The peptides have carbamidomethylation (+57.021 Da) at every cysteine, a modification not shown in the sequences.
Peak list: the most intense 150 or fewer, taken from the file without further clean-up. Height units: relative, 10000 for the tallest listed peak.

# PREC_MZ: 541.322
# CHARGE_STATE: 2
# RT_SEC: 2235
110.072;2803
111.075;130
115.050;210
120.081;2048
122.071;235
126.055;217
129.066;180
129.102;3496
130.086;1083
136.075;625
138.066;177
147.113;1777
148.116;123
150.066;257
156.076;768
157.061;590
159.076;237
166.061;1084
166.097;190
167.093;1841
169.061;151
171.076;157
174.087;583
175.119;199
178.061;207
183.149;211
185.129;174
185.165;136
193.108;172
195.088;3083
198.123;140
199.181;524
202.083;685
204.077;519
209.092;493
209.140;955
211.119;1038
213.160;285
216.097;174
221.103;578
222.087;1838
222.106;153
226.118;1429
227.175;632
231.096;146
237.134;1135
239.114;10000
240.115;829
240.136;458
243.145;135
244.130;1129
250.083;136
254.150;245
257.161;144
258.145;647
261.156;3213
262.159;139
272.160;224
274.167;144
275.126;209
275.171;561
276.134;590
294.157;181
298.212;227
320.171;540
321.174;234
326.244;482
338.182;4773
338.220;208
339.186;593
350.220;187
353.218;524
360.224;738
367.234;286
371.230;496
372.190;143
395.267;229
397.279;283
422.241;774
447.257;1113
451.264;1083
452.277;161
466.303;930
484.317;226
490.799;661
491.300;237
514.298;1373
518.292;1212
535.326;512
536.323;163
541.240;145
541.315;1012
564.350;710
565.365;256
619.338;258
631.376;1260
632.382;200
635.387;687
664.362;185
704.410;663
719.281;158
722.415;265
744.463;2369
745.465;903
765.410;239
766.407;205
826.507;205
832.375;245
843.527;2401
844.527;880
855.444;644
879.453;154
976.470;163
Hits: {"THVILASVNK": "near certain, 99%"}
Modifications: none | Theoretical neutral mass: 1080.6291 Da | Backbone bonds with an ion: 9 of 9 | Source protein: Proteasome subunit alpha type (LOC101266633, A0A3Q7GA27) | Organism: Solanum lycopersicum
Peaks accounted for:
147.113,y1
261.156,y2
360.224,y3
447.257,y4
518.292,y5
631.376,y6
744.463,y7
843.527,y8
490.799,y9++
239.114,b2
338.182,b3
451.264,b4
564.350,b5
635.387,b6
722.415,b7
129.102,y1-H2O
130.086,y1-NH3
243.145,y2-H2O
244.130,y2-NH3
826.507,y8-NH3
221.103,b2-H2O
320.171,b3-H2O
704.410,b7-H2O
211.119,a2
159.076,internal-AS
185.129,internal-LA
185.165,internal-VI-CO
199.181,internal-IL-CO
209.140,internal-HV-CO
213.160,internal-VI
227.175,internal-IL
237.134,internal-HV
240.136,internal-ASV-H2O
254.150,internal-LAS-H2O
258.145,internal-ASV
272.160,internal-LAS
298.212,internal-ILA
326.244,internal-VIL
350.220,internal-HVI
371.230,internal-LASV
372.190,internal-ASVN
397.279,internal-VILA
110.072,immonium H
111.075,immonium H M+1
148.116,y1 M+1
222.106,b2-H2O M+1
240.115,b2 M+1
262.159,y2 M+1
321.174,b3-H2O M+1
339.186,b3 M+1
491.300,y9++ M+1
632.382,y6 M+1
745.465,y7 M+1
844.527,y8 M+1

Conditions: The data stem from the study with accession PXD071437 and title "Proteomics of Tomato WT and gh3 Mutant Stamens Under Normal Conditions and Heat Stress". This sample is of Solanum lycopersicum origin. Conditions of this sample: strain: Micro-Tom; material: stamens from 10 mm floral buds. Enzyme used for proteolysis: trypsin. The measurements were made on Q Exactive.